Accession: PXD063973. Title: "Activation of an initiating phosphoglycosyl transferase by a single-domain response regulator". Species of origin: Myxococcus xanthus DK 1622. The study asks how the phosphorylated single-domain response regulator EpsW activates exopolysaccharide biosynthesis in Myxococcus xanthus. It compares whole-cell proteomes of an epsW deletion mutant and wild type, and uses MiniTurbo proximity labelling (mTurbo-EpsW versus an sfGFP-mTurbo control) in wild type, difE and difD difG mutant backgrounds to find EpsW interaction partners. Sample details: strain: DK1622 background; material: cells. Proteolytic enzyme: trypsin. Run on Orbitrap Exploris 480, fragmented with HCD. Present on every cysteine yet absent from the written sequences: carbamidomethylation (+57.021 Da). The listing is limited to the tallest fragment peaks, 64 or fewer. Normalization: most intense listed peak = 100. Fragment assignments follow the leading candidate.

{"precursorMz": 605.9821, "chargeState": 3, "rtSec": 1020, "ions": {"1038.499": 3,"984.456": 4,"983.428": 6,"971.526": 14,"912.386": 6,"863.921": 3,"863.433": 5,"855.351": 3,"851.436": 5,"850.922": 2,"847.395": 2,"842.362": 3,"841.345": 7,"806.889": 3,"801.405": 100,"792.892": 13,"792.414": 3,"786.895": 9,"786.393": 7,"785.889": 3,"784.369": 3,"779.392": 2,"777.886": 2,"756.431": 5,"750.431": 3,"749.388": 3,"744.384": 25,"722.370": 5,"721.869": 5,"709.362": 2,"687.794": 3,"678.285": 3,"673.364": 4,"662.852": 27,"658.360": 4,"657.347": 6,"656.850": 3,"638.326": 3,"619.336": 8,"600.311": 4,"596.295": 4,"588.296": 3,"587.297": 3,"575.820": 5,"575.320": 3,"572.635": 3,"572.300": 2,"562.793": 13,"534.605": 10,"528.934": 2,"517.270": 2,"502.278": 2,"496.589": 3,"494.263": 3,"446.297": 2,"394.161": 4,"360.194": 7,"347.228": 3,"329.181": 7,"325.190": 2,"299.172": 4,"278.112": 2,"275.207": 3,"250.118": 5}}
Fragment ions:
658.360,y(5)
494.263,y(8)^2
562.793,y(9)^2
619.336,y(10)^2
662.852,y(11)^2
744.384,y(12)^2
496.589,y(12)^3
801.405,y(13)^2
534.605,y(13)^3
572.300,y(14)^3
329.181,b(3)
722.370,b(12)^2
792.892,y(13)-NH3^2
600.311,precursor-NH3^3
250.118,internal NY-CO
278.112,internal NY
572.635,y(14)^3 iso1
Best candidate: TINYSIHVTEERPTR
Match confidence: very high, 99%
Not ruled out: nothing close
Calculated mass: 1814.9275 Da
Error: -1.7 ppm
Matched intensity: 56%
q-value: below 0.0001
Protein match: Cyclase/dehydrase (MXAN_4454, Q1D3Z8)
Residues: 58-72
Measured neutral mass: 1814.924 Da